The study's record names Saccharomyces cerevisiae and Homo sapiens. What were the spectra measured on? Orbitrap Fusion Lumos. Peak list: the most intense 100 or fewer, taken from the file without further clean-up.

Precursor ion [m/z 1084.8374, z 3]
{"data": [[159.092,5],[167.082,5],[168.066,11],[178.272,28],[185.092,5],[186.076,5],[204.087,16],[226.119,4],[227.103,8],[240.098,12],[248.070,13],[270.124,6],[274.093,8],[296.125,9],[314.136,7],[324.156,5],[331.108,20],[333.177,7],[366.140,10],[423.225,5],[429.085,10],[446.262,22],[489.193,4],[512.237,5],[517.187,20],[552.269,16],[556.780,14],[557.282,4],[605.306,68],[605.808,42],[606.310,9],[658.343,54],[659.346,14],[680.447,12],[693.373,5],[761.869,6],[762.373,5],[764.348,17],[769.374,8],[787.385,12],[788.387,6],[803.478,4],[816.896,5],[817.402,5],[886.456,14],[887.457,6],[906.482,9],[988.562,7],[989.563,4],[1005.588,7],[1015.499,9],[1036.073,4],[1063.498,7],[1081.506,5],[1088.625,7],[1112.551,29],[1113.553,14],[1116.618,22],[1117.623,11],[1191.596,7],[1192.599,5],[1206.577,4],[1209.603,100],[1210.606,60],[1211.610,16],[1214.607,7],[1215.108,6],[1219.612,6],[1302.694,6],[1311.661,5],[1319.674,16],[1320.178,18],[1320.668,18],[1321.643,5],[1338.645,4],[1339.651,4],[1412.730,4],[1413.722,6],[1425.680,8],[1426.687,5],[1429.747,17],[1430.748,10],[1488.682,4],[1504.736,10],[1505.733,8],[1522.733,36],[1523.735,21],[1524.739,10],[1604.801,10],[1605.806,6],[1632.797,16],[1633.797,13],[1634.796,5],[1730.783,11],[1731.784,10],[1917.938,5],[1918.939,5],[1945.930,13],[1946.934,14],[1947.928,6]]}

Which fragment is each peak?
{"333.177": "y3", "446.262": "y4", "658.343": "y6", "787.385": "y7", "886.456": "y8", "1015.499": "y9", "1112.551": "y10", "556.780": "y10++", "1209.603": "y11", "605.306": "y11++", "1338.645": "y12", "1425.680": "y13", "1522.733": "y14", "761.869": "y14++", "1214.607": "y22++", "1319.674": "y24++", "248.070": "b2", "429.085": "b3", "1488.682": "b12", "1730.783": "b14", "769.374": "y7-H2O", "1191.596": "y11-H2O", "331.108": "b3-H3PO4", "517.187": "b4-H3PO4", "1206.577": "b10-H3PO4", "1504.736": "b13-H3PO4", "1632.797": "b14-H3PO4", "816.896": "b14-H3PO4++", "1945.930": "b17-H3PO4", "167.082": "int(PS-H2O)", "185.092": "int(PS)", "226.119": "int(QP)", "227.103": "int(PE)", "296.125": "int(PSE-H2O)", "314.136": "int(PSE)", "324.156": "int(EPP)", "423.225": "int(PPEV)", "512.237": "int(PDLGE)", "552.269": "int(PPEVE)", "159.092": "imm. W", "557.282": "y10++ isotope", "605.808": "y11++ isotope", "606.310": "y11++ 2nd isotope", "659.346": "y6 isotope", "762.373": "y14++ isotope", "788.387": "y7 isotope", "817.402": "b14-H3PO4++ isotope", "887.457": "y8 isotope", "1113.553": "y10 isotope", "1192.599": "y11-H2O isotope", "1210.606": "y11 isotope", "1211.610": "y11 2nd isotope", "1215.108": "y22++ isotope", "1320.178": "y24++ isotope", "1320.668": "y24++ 2nd isotope", "1339.651": "y12 isotope", "1426.687": "y13 isotope", "1505.733": "b13-H3PO4 isotope", "1523.735": "y14 isotope", "1524.739": "y14 2nd isotope", "1633.797": "b14-H3PO4 isotope", "1634.796": "b14-H3PO4 2nd isotope", "1731.784": "b14 isotope", "1946.934": "b17-H3PO4 isotope", "1947.928": "b17-H3PO4 2nd isotope"}

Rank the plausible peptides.
SC(+57.02)T(+79.97)WPLPRPEIANQPSEPPEVEPDLGEK [fairly confident]; alternatively S(+79.97)C(+57.02)TWPLPRPEIANQPSEPPEVEPDLGEK [doubtful]